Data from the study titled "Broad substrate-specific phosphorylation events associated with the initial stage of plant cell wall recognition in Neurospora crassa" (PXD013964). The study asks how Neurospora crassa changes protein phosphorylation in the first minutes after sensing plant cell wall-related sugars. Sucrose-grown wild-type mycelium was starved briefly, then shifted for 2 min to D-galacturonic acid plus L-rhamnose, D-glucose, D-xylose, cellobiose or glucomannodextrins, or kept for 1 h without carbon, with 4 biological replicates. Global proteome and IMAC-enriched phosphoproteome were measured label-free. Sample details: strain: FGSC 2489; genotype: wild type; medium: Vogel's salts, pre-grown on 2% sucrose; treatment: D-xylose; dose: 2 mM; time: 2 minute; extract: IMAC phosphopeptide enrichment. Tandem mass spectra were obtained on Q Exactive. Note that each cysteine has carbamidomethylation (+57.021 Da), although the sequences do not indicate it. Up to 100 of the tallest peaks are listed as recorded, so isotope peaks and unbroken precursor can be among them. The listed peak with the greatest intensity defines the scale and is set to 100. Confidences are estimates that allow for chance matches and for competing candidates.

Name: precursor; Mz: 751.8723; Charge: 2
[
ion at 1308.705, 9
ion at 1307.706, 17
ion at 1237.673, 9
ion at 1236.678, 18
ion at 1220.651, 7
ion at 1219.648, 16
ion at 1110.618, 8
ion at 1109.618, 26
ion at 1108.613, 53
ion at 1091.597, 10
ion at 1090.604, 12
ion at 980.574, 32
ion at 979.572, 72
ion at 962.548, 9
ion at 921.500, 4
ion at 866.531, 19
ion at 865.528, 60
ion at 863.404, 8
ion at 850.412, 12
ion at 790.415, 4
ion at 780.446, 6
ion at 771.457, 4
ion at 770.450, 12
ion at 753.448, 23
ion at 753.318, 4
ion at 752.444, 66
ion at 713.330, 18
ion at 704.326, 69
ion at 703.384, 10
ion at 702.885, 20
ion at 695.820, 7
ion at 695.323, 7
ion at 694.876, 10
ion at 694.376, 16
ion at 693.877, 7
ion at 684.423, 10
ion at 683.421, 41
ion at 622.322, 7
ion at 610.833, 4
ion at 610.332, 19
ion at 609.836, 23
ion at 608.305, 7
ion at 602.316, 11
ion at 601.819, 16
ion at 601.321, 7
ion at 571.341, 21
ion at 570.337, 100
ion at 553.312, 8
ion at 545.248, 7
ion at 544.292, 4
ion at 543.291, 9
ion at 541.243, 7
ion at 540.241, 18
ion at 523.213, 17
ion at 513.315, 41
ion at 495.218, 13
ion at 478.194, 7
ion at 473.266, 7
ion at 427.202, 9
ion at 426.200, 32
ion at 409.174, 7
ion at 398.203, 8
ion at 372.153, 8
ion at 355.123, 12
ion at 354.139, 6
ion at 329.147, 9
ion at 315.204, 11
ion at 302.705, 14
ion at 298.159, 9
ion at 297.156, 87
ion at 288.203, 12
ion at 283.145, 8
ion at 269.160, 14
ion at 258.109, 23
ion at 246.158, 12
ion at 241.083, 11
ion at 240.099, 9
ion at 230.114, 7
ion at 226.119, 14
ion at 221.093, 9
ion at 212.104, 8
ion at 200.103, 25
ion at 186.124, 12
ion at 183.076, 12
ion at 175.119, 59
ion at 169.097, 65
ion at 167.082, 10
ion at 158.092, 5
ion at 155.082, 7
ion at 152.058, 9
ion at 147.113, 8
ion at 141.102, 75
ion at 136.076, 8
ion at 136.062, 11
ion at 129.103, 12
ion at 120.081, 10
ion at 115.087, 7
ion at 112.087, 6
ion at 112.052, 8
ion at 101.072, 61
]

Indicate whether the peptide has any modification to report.
Yes, as follows: phosphorylation on S7.

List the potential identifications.
PAQENIS[Phospho]LGPQIR
Estimated probability: 99%
Alternative assignments: -

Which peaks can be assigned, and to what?
101.07 (imm. Q), 112.09 (imm. R-NH3), 141.10 (a2+), 155.08 (int. GP), 158.09 (y1-NH3+), 169.10 (b2+), 175.12 (y1+), 200.10 (int. AQ), 226.12 (int. PQ), 230.11 (int. QE-CO), 240.10 (int. QE-H2O), 258.11 (int. QE), 269.16 (a3+), 283.15 (int. GPQ), 288.20 (y2+), 297.16 (b3+), 298.16 (b3+ isotope), 329.15 (int. AQE), 354.14 (int. QEN-H2O), 372.15 (int. QEN), 398.20 (a4+), 409.17 (b4-NH3+), 426.20 (b4+), 427.20 (b4+ isotope), 513.32 (y4+), 523.21 (b5-NH3+), 540.24 (b5+), 541.24 (b5+ isotope), 553.31 (y5-NH3+), 570.34 (y5+), 571.34 (y5+ isotope), 683.42 (y6+), 684.42 (y6+ isotope), 702.89 (precursor-H3PO4++), 703.38 (precursor-H3PO4++ isotope), 850.41 (y7+), 865.53 (y8-H3PO4+), 866.53 (y8-H3PO4+ isotope), 979.57 (y9-H3PO4+), 980.57 (y9-H3PO4+ isotope), 1108.61 (y10-H3PO4+), 1109.62 (y10-H3PO4+ isotope), 1110.62 (y10-H3PO4+ 2nd isotope), 1236.68 (y11-H3PO4+), 1237.67 (y11-H3PO4+ isotope), 1307.71 (y12-H3PO4+), 1308.71 (y12-H3PO4+ isotope)